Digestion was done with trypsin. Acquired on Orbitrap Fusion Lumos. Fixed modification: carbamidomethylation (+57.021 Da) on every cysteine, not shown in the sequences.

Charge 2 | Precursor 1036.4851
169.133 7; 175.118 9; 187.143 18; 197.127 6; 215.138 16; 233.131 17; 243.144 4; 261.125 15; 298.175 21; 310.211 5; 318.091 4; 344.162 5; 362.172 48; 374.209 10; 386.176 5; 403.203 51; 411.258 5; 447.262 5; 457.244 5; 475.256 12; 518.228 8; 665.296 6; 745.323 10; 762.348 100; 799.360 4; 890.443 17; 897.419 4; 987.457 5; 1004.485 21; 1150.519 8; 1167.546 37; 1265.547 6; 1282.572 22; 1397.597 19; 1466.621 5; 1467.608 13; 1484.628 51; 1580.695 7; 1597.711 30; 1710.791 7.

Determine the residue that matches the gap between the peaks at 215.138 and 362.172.
A gap of 147.034 fits methionine (M) with oxidation, residue mass 147.035.

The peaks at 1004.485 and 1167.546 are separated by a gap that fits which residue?
That is a gap of 163.061, so it matches tyrosine (Y) (residue mass 163.063).

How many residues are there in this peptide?
It has 17 residues.

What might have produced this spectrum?
* TLM[+15.9949]ILSDDYNKPFDNNR (0.99)

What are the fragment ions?
175.118: y1, 403.203: y3, 518.228: y4, 665.296: y5, 762.348: y6, 890.443: y7, 1004.485: y8, 1167.546: y9, 1282.572: y10, 1397.597: y11, 1484.628: y12, 1597.711: y13, 799.360: y13(2+), 1710.791: y14, 215.138: b2, 362.172: b3, 475.256: b4, 386.176: y3-NH3, 745.323: y6-NH3, 987.457: y8-NH3, 1150.519: y9-NH3, 1265.547: y10-NH3, 1466.621: y12-H2O, 1467.608: y12-NH3, 1580.695: y13-NH3, 197.127: b2-H2O, 298.175: b3-CH4SO, 344.162: b3-H2O, 411.258: b4-CH4SO, 457.244: b4-H2O, 187.143: a2, 447.262: a4, 233.131: int(LM[+15.9949]-CO), 243.144: int(NK), 261.125: int(LM[+15.9949]), 318.091: int(SDD), 374.209: int(LM[+15.9949]I)